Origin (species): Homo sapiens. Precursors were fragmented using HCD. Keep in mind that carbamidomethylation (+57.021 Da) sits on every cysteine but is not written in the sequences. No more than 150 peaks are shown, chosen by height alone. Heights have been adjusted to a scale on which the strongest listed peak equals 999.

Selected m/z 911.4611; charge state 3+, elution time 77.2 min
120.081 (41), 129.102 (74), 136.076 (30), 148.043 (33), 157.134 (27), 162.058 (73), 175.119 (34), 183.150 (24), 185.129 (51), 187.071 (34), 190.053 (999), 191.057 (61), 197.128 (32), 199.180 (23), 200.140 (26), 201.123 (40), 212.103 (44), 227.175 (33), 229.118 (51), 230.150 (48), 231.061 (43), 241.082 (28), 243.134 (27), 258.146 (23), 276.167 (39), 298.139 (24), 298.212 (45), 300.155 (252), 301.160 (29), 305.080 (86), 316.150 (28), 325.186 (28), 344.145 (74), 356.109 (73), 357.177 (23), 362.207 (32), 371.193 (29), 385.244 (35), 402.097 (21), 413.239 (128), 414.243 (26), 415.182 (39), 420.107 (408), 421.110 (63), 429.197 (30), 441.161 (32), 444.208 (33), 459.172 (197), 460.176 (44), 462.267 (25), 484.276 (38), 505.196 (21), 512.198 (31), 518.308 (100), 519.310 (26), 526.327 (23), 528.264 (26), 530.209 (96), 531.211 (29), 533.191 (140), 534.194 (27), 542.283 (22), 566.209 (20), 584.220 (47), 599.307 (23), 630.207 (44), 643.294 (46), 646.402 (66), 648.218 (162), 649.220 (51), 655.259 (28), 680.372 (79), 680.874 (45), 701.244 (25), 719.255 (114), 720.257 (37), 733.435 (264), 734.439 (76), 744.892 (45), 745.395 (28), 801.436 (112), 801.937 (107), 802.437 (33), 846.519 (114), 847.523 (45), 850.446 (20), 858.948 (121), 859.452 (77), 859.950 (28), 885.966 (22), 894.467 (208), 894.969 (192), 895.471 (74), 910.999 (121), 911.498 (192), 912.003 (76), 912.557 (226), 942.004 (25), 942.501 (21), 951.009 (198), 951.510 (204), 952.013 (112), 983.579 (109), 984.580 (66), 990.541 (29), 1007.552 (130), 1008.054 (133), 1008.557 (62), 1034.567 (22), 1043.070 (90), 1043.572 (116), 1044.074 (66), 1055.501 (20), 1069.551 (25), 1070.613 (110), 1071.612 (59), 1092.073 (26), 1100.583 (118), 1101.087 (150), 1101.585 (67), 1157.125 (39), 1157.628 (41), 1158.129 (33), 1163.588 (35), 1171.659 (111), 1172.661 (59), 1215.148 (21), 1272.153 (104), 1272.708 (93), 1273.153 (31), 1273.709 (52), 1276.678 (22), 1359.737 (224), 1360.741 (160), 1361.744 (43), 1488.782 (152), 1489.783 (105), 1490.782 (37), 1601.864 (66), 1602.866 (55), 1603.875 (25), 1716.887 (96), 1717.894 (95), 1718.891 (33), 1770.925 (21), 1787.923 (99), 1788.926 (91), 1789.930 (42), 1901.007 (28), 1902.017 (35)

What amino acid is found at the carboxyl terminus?
Phenylalanine (F).

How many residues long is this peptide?
Residue count: 24.

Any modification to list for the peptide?
Yes. Modification(s): acetylation on the N-terminus and oxidation on M1.

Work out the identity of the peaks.
y3 (362.207); y4 (518.308); y5 (646.402); y6 (733.435); y7 (846.519); y8 (983.579); y9 (1070.613); y10 (1171.659); y11 (1272.708); y12 (1359.737); y12^2 (680.372); y13 (1488.782); y13^2 (744.892); y14 (1601.864); y14^2 (801.436); y15 (1716.887); y15^2 (858.948); y16 (1787.923); y16^2 (894.467); y17 (1901.007); y17^2 (951.009); y18^2 (1007.552); y19^2 (1043.070); y20^2 (1100.583); y21^2 (1157.125); y23^2 (1272.153); b1 (190.053); b2 (305.080); b3 (420.107); b4 (533.191); b5 (648.218); b6 (719.255); y17-H2O^2 (942.004); b2-CH4SO (241.082); b3-CH4SO (356.109); b3-H2O (402.097); b5-CH4SO (584.220); b5-H2O (630.207); b6-CH4SO (655.259); b6-H2O (701.244); a1 (162.058); a4 (505.196); int. AL-CO (157.134); int. AL (185.129); int. DA (187.071); int. PV (197.128); int. LL-CO (199.180); int. IS (201.123); int. LL (227.175); int. DL (229.118); int. DD (231.061); int. LE (243.134); int. ALL (298.212); int. LDA (300.155); int. DDL (344.145); int. LDAL (413.239); int. DLDA (415.182); int. ADLE (429.197); int. DDLD (459.172); immonium F (120.081); b1+i (191.057); int. LDA+i (301.160); int. LDAL+i (414.243); b3+i (421.110); int. DDLD+i (460.176); y4+i (519.310); b4+i (534.194); b5+i (649.220); y12^2+i (680.874); b6+i (720.257); y6+i (734.439); y13^2+i (745.395); y14^2+i (801.937); y14^2+2i (802.437); y7+i (847.523); y15^2+i (859.452); y15^2+2i (859.950); y16^2+i (894.969); y16^2+2i (895.471); y17-H2O^2+i (942.501); y17^2+i (951.510); y17^2+2i (952.013); y8+i (984.580); y18^2+i (1008.054); y18^2+2i (1008.557); y19^2+i (1043.572); y19^2+2i (1044.074); y9+i (1071.612); y20^2+i (1101.087); y20^2+2i (1101.585); y21^2+i (1157.628); y21^2+2i (1158.129); y10+i (1172.661); y11+i (1273.709); y12+i (1360.741); y12+2i (1361.744); y13+i (1489.783); y13+2i (1490.782); y14+i (1602.866); y14+2i (1603.875); y15+i (1717.894); y15+2i (1718.891); y16+i (1788.926); y16+2i (1789.930); y17+i (1902.017)

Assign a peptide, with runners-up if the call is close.
(+42.01)-M(+15.99)DDLDALLADLESTTSHISKRPVF
Reliability: high